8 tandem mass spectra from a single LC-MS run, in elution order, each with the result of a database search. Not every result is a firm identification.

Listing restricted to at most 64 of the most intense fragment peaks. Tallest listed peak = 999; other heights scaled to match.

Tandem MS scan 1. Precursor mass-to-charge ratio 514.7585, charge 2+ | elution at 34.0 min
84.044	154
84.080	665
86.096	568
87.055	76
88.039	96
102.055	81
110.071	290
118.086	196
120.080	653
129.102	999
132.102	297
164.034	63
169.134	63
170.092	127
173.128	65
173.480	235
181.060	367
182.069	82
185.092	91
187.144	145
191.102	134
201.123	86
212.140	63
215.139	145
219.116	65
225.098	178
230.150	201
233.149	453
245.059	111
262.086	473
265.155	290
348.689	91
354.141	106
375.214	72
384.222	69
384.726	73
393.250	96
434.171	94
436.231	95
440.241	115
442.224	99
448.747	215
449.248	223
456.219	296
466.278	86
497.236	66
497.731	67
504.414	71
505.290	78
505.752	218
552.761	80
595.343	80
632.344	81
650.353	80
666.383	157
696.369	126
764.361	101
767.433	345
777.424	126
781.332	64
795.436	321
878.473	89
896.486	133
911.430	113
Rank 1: NM(ox)TATTKFV - 99%
Peak assignments:
84.044	154	?
84.080	665	imm(K-NH3)
86.096	568	?
87.055	76	a(1)
88.039	96	?
102.055	81	?
110.071	290	?
118.086	196	y(1)
120.080	653	imm(F)
129.102	999	?
132.102	297	?
164.034	63	?
169.134	63	?
170.092	127	?
173.128	65	?
173.480	235	?
181.060	367	?
182.069	82	?
185.092	91	?
187.144	145	?
191.102	134	?
201.123	86	?
212.140	63	?
215.139	145	?
219.116	65	?
225.098	178	?
230.150	201	?
233.149	453	?
245.059	111	b(2)-NH3
262.086	473	b(2)
265.155	290	y(2)
348.689	91	?
354.141	106	?
375.214	72	y(7)-H2O++
384.222	69	y(7)++
384.726	73	?
393.250	96	y(3)
434.171	94	b(4)
436.231	95	?
440.241	115	?
442.224	99	?
448.747	215	?
449.248	223	?
456.219	296	b(8)++
466.278	86	?
497.236	66	?
497.731	67	?
504.414	71	?
505.290	78	?
505.752	218	parent-H2O++
552.761	80	?
595.343	80	y(5)
632.344	81	?
650.353	80	?
666.383	157	y(6)
696.369	126	?
764.361	101	b(7)
767.433	345	y(7)
777.424	126	?
781.332	64	?
795.436	321	?
878.473	89	?
896.486	133	?
911.430	113	b(8)

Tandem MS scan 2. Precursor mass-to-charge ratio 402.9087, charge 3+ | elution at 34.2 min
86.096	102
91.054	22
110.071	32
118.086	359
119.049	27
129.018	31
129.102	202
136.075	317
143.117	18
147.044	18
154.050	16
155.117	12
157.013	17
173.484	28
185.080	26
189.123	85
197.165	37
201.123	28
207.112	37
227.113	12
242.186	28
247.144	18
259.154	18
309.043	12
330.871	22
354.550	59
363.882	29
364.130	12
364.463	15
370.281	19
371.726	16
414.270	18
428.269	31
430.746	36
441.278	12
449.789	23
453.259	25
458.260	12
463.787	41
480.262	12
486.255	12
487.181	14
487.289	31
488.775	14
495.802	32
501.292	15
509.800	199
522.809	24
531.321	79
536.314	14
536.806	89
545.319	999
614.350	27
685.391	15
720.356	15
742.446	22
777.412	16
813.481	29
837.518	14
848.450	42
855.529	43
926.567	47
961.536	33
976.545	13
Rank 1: KLKKEDIYAV - 99%
Peak assignments:
86.096	102	imm(L/I)
91.054	22	?
110.071	32	?
118.086	359	y(1)
119.049	27	?
129.018	31	?
129.102	202	?
136.075	317	imm(Y)
143.117	18	?
147.044	18	?
154.050	16	?
155.117	12	?
157.013	17	?
173.484	28	?
185.080	26	?
189.123	85	y(2)
197.165	37	?
201.123	28	?
207.112	37	?
227.113	12	?
242.186	28	b(2)
247.144	18	?
259.154	18	?
309.043	12	?
330.871	22	?
354.550	59	?
363.882	29	?
364.130	12	?
364.463	15	?
370.281	19	b(3)
371.726	16	b(6)++
414.270	18	?
428.269	31	b(7)++
430.746	36	?
441.278	12	?
449.789	23	?
453.259	25	?
458.260	12	?
463.787	41	?
480.262	12	?
486.255	12	KEDI internal
487.181	14	?
487.289	31	?
488.775	14	?
495.802	32	?
501.292	15	b(8)-NH3++
509.800	199	b(8)++
522.809	24	?
531.321	79	?
536.314	14	b(9)-H2O++
536.806	89	b(9)-NH3++
545.319	999	b(9)++
614.350	27	?
685.391	15	?
720.356	15	?
742.446	22	b(6)
777.412	16	?
813.481	29	?
837.518	14	b(7)-H2O
848.450	42	?
855.529	43	b(7)
926.567	47	?
961.536	33	?
976.545	13	?

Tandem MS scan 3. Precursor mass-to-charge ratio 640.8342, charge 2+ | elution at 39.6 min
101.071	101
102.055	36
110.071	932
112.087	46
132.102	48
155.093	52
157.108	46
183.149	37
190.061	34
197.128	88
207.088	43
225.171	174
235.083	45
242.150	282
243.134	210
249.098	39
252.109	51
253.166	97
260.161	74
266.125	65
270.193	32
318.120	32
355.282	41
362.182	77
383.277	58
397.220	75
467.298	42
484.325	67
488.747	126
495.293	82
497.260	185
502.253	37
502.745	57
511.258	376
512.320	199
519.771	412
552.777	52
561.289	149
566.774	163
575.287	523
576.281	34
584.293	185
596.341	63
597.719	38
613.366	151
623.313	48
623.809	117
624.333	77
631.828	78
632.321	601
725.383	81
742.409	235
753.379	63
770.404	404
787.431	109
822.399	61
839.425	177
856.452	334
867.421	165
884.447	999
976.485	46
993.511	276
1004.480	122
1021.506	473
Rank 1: RLLEEENHQL - 99%
Peak assignments:
101.071	101	imm(Q)
102.055	36	imm(E)
110.071	932	imm(H)
112.087	46	imm(R-NH3)
132.102	48	y(1)
155.093	52	?
157.108	46	?
183.149	37	?
190.061	34	?
197.128	88	?
207.088	43	?
225.171	174	?
235.083	45	?
242.150	282	y(2)-H2O
243.134	210	y(2)-NH3
249.098	39	?
252.109	51	NH internal
253.166	97	b(2)-NH3
260.161	74	y(2)
266.125	65	HQ internal
270.193	32	b(2)
318.120	32	?
355.282	41	a(3)
362.182	77	?
383.277	58	b(3)
397.220	75	y(3)
467.298	42	?
484.325	67	a(4)
488.747	126	?
495.293	82	b(4)-NH3
497.260	185	?
502.253	37	b(8)-H2O++
502.745	57	b(8)-NH3++
511.258	376	y(4)
512.320	199	b(4)
519.771	412	?
552.777	52	?
561.289	149	?
566.774	163	b(9)-NH3++
575.287	523	b(9)++
576.281	34	?
584.293	185	?
596.341	63	?
597.719	38	?
613.366	151	?
623.313	48	?
623.809	117	?
624.333	77	b(5)-NH3
631.828	78	parent-H2O++
632.321	601	parent-NH3++
725.383	81	?
742.409	235	a(6)
753.379	63	b(6)-NH3
770.404	404	b(6)
787.431	109	?
822.399	61	?
839.425	177	?
856.452	334	a(7)
867.421	165	b(7)-NH3
884.447	999	b(7)
976.485	46	?
993.511	276	a(8)
1004.480	122	b(8)-NH3
1021.506	473	b(8)

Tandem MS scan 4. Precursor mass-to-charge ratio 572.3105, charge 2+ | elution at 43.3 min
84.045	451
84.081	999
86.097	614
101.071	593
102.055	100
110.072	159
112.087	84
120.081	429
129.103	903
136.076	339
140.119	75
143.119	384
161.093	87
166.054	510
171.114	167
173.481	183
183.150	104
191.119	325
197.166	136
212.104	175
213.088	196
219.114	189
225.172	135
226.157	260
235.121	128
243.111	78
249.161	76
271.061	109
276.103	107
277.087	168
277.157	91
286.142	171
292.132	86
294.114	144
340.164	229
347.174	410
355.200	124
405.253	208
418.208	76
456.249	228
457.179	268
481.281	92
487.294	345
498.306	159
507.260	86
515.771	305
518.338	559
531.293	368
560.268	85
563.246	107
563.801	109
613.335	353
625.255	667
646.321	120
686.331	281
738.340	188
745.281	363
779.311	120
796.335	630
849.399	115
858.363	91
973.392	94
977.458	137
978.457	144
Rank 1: RLLDDNREL - 85%; alternatively another sequence or form - 15%
Peak assignments:
84.045	451	imm(E-H2O)
84.081	999	?
86.097	614	imm(L/I)
101.071	593	?
102.055	100	imm(E)
110.072	159	?
112.087	84	imm(R-NH3)
120.081	429	?
129.103	903	?
136.076	339	?
140.119	75	?
143.119	384	?
161.093	87	?
166.054	510	?
171.114	167	?
173.481	183	?
183.150	104	?
191.119	325	?
197.166	136	?
212.104	175	?
213.088	196	?
219.114	189	?
225.172	135	?
226.157	260	?
235.121	128	?
243.111	78	?
249.161	76	?
271.061	109	?
276.103	107	?
277.087	168	?
277.157	91	?
286.142	171	?
292.132	86	?
294.114	144	?
340.164	229	?
347.174	410	?
355.200	124	?
405.253	208	?
418.208	76	?
456.249	228	?
457.179	268	?
481.281	92	b(4)-NH3
487.294	345	?
498.306	159	b(4)
507.260	86	?
515.771	305	?
518.338	559	?
531.293	368	y(4)
560.268	85	?
563.246	107	?
563.801	109	parent-NH3++
613.335	353	b(5)
625.255	667	?
646.321	120	y(5)
686.331	281	?
738.340	188	?
745.281	363	?
779.311	120	?
796.335	630	?
849.399	115	?
858.363	91	?
973.392	94	?
977.458	137	?
978.457	144	?

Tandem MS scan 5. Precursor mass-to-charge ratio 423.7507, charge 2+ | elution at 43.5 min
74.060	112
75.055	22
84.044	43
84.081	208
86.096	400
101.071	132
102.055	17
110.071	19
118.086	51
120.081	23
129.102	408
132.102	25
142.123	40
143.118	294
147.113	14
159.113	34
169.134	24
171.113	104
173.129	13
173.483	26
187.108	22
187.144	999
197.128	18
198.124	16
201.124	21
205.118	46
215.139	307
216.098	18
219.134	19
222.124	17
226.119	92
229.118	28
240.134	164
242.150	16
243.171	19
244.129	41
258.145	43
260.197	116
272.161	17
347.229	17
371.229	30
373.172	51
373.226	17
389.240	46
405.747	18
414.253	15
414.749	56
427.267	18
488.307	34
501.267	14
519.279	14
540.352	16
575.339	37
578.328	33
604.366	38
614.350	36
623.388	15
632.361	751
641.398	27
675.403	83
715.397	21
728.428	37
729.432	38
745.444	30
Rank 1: TLGSVEKL - 99%
Peak assignments:
74.060	112	a(1)
75.055	22	?
84.044	43	imm(E-H2O)
84.081	208	imm(K-NH3)
86.096	400	imm(L/I)
101.071	132	?
102.055	17	imm(E)
110.071	19	?
118.086	51	?
120.081	23	?
129.102	408	?
132.102	25	y(1)
142.123	40	?
143.118	294	?
147.113	14	?
159.113	34	SV-CO internal
169.134	24	?
171.113	104	?
173.129	13	?
173.483	26	?
187.108	22	SV internal
187.144	999	a(2)
197.128	18	b(2)-H2O
198.124	16	?
201.124	21	VE-CO internal
205.118	46	?
215.139	307	b(2)
216.098	18	?
219.134	19	?
222.124	17	?
226.119	92	GSV-H2O internal
229.118	28	VE internal
240.134	164	EK-H2O internal
242.150	16	?
243.171	19	y(2)-NH3
244.129	41	GSV internal
258.145	43	EK internal
260.197	116	y(2)
272.161	17	b(3)
347.229	17	?
371.229	30	y(3)-H2O
373.172	51	GSVE internal
373.226	17	y(7)++
389.240	46	y(3)
405.747	18	?
414.253	15	?
414.749	56	parent-H2O++
427.267	18	?
488.307	34	y(4)
501.267	14	?
519.279	14	?
540.352	16	?
575.339	37	y(5)
578.328	33	?
604.366	38	?
614.350	36	y(6)-H2O
623.388	15	?
632.361	751	y(6)
641.398	27	?
675.403	83	?
715.397	21	b(7)
728.428	37	?
729.432	38	?
745.444	30	y(7)
Probable second peptide in the scan: GIAGSLKTV [z=2] - 118.086 [y(1)], 171.113 [b(2)], 219.134 [y(2)], 242.150 [b(3)], 347.229 [y(3)], 604.366 [y(6)], 675.403 [y(7)], 728.428 [b(8)]

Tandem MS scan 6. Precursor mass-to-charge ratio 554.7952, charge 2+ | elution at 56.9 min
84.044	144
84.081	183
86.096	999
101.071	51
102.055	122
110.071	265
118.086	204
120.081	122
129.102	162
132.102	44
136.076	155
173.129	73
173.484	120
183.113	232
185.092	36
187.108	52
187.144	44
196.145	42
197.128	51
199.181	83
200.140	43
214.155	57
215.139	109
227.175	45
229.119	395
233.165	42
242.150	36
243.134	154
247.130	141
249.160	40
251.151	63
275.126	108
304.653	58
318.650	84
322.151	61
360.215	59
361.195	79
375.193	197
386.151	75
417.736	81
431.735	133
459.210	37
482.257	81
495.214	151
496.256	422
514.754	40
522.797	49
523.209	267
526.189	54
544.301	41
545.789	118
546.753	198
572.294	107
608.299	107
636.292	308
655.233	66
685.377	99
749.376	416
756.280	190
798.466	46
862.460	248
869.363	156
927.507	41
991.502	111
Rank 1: TM(ox)HHLLLEV - 99%
Peak assignments:
84.044	144	imm(E-H2O)
84.081	183	?
86.096	999	imm(L/I)
101.071	51	?
102.055	122	imm(E)
110.071	265	imm(H)
118.086	204	y(1)
120.081	122	?
129.102	162	?
132.102	44	?
136.076	155	?
173.129	73	?
173.484	120	?
183.113	232	?
185.092	36	b(2)-CH4SO
187.108	52	?
187.144	44	?
196.145	42	?
197.128	51	?
199.181	83	LL-CO internal
200.140	43	?
214.155	57	?
215.139	109	LE-CO internal
227.175	45	LL internal
229.119	395	y(2)-H2O
233.165	42	?
242.150	36	?
243.134	154	LE internal
247.130	141	y(2)
249.160	40	?
251.151	63	HL internal
275.126	108	HH internal
304.653	58	?
318.650	84	b(5)++
322.151	61	b(3)-CH4SO
360.215	59	y(3)
361.195	79	?
375.193	197	b(6)++
386.151	75	b(3)
417.736	81	?
431.735	133	b(7)++
459.210	37	b(4)-CH4SO
482.257	81	?
495.214	151	a(4)
496.256	422	b(8)++
514.754	40	?
522.797	49	parent-CH4SO++
523.209	267	b(4)
526.189	54	?
544.301	41	?
545.789	118	parent-H2O++
546.753	198	?
572.294	107	b(5)-CH4SO
608.299	107	a(5)
636.292	308	b(5)
655.233	66	?
685.377	99	b(6)-CH4SO
749.376	416	b(6)
756.280	190	?
798.466	46	b(7)-CH4SO
862.460	248	b(7)
869.363	156	?
927.507	41	b(8)-CH4SO
991.502	111	b(8)

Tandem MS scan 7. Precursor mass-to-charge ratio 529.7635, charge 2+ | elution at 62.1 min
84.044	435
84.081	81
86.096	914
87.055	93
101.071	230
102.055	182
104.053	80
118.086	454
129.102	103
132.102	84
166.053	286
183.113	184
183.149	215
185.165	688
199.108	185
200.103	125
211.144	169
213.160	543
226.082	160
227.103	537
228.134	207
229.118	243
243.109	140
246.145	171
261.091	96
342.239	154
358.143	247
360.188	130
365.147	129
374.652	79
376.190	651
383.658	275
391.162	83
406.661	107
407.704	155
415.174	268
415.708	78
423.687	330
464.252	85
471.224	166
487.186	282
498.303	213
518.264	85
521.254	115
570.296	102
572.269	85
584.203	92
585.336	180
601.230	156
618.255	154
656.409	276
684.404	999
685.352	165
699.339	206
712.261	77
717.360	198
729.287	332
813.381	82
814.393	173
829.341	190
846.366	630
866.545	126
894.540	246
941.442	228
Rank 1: VLPEMENQV - 99%
Peak assignments:
84.044	435	imm(E-H2O)
84.081	81	?
86.096	914	imm(L/I)
87.055	93	imm(N)
101.071	230	imm(Q)
102.055	182	imm(E)
104.053	80	imm(M)
118.086	454	y(1)
129.102	103	?
132.102	84	?
166.053	286	?
183.113	184	?
183.149	215	?
185.165	688	a(2)
199.108	185	?
200.103	125	?
211.144	169	?
213.160	543	b(2)
226.082	160	?
227.103	537	?
228.134	207	y(2)-H2O
229.118	243	y(2)-NH3
243.109	140	?
246.145	171	y(2)
261.091	96	?
342.239	154	?
358.143	247	PEM internal
360.188	130	y(3)
365.147	129	?
374.652	79	?
376.190	651	?
383.658	275	?
391.162	83	?
406.661	107	?
407.704	155	?
415.174	268	?
415.708	78	?
423.687	330	?
464.252	85	?
471.224	166	y(4)-H2O
487.186	282	PEME internal
498.303	213	?
518.264	85	?
521.254	115	parent-NH3++
570.296	102	b(5)
572.269	85	?
584.203	92	?
585.336	180	?
601.230	156	PEMEN internal
618.255	154	?
656.409	276	?
684.404	999	?
685.352	165	?
699.339	206	b(6)
712.261	77	?
717.360	198	?
729.287	332	PEMENQ internal
813.381	82	b(7)
814.393	173	?
829.341	190	y(7)-NH3
846.366	630	y(7)
866.545	126	?
894.540	246	?
941.442	228	b(8)
Probable second peptide in the scan: RLIDSVPLM(ox) [z=2] - 166.053 [y(1)], 376.190 [y(3)], 498.303 [b(4)], 585.336 [b(5)], 684.404 [b(6)], 894.540 [b(8)]

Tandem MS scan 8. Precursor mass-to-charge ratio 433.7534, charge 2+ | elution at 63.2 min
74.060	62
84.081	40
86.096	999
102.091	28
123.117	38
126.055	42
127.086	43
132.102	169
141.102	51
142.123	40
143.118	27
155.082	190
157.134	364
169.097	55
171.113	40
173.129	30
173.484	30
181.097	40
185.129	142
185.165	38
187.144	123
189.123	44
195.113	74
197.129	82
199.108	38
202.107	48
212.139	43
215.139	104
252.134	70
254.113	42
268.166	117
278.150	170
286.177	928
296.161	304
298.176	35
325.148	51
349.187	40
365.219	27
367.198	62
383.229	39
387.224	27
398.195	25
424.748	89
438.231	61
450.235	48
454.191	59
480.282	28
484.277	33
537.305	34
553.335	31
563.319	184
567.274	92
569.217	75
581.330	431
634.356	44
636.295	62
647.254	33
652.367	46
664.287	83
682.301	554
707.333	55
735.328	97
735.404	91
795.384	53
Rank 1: ITAPPTPGI - 60%; alternatively LTTAPPPGL - 35%
More than one peptide fits the precursor and some of the fragments.
Peak assignments (best match):
74.060	62	imm(T)
84.081	40	?
86.096	999	imm(L/I)
102.091	28	?
123.117	38	?
126.055	42	?
127.086	43	PG-CO internal
132.102	169	y(1)
141.102	51	AP-CO internal
142.123	40	?
143.118	27	?
155.082	190	PG internal
157.134	364	?
169.097	55	AP internal
171.113	40	y(2)-H2O
173.129	30	?
173.484	30	?
181.097	40	PT-H2O internal
185.129	142	?
185.165	38	?
187.144	123	a(2)
189.123	44	y(2)
195.113	74	PP internal
197.129	82	b(2)-H2O
199.108	38	PT internal
202.107	48	?
212.139	43	?
215.139	104	b(2)
252.134	70	?
254.113	42	?
268.166	117	b(3)-H2O
278.150	170	PPT-H2O internal
286.177	928	b(3)
296.161	304	PPT internal
298.176	35	?
325.148	51	?
349.187	40	?
365.219	27	b(4)-H2O
367.198	62	TAPP internal
383.229	39	b(4)
387.224	27	y(4)
398.195	25	?
424.748	89	parent-H2O++
438.231	61	?
450.235	48	PPTPG internal
454.191	59	?
480.282	28	b(5)
484.277	33	y(5)
537.305	34	?
553.335	31	a(6)
563.319	184	b(6)-H2O
567.274	92	?
569.217	75	?
581.330	431	b(6)
634.356	44	y(7)-H2O
636.295	62	?
647.254	33	?
652.367	46	y(7)
664.287	83	?
682.301	554	?
707.333	55	?
735.328	97	?
735.404	91	b(8)
795.384	53	?

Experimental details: The analysed material came from Homo sapiens. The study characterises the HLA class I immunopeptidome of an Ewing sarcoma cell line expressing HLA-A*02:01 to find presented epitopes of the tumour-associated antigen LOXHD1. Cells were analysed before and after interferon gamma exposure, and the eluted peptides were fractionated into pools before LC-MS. Experimental condition: run type: fraction series; strain: SK-N-MC expressing HLA-A*02:01; material: cells; health: Ewing sarcoma; treatment: interferon gamma; dose: 100 IU/mL; time: 24 h; extract: HLA class I peptides (bb7.2 immunoprecipitation); fraction: 6. The peptides under study were measured in the absence of a protease digestion step. For these measurements the instrument was Orbitrap Fusion and fragmentation was done by HCD.